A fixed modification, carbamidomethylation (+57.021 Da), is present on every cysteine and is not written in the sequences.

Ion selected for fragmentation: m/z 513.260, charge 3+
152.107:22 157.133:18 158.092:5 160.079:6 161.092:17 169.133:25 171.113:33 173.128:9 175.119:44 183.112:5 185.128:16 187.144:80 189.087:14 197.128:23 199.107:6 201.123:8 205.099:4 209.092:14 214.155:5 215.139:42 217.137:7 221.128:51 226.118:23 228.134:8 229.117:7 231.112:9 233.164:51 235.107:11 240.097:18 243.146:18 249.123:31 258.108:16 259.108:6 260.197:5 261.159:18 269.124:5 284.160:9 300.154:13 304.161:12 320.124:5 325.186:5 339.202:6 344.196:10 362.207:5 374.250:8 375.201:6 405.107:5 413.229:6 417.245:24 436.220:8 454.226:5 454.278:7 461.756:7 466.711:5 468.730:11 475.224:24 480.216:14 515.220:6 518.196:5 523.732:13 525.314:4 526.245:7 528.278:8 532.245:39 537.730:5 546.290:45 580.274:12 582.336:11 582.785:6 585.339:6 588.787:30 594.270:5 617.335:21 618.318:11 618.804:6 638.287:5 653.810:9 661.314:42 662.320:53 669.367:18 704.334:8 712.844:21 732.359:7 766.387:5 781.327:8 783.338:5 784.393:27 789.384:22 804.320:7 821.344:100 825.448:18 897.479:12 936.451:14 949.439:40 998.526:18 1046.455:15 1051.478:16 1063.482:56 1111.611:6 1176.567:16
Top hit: LTFLNKCDELER - very high
Intensity explained: 59% | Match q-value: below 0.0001 | Neutral mass: 1536.758 Da | Stretches of unproven order: none
Interpreted peaks: 175.119 [y1], 304.161 [y2], 417.245 [y3], 546.290 [y4], 661.314 [y5], 821.344 [y6], 949.439 [y7], 475.224 [y7++], 1063.482 [y8], 532.245 [y8++], 1176.567 [y9], 588.787 [y9++], 662.320 [y10++], 712.844 [y11++], 215.139 [b2], 362.207 [b3], 158.092 [y1-NH3], 528.278 [y4-H2O], 804.320 [y6-NH3], 466.711 [y7-NH3++], 1046.455 [y8-NH3], 523.732 [y8-NH3++], 580.274 [y9-NH3++], 653.810 [y10-NH3++], 704.334 [y11-NH3++], 197.128 [b2-H2O], 344.196 [b3-H2O], 187.144 [a2], 221.128 [int(TF-CO)], 228.134 [int(LN)], 231.112 [int(TF-H2O)], 233.164 [int(FL-CO)], 243.146 [int(NK)], 249.123 [int(TF)], 261.159 [int(FL)], 375.201 [int(FLN)], 405.107 [int(CDE)]

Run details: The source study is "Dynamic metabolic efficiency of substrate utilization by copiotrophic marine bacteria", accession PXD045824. The study's record names Alteromonas macleodii and Ruegeria pomeroyi DSS-3. The sample: strain: DSS-3; material: cells; medium: acetate. For digestion, trypsin was used. Mass spectrometer used: Orbitrap Fusion.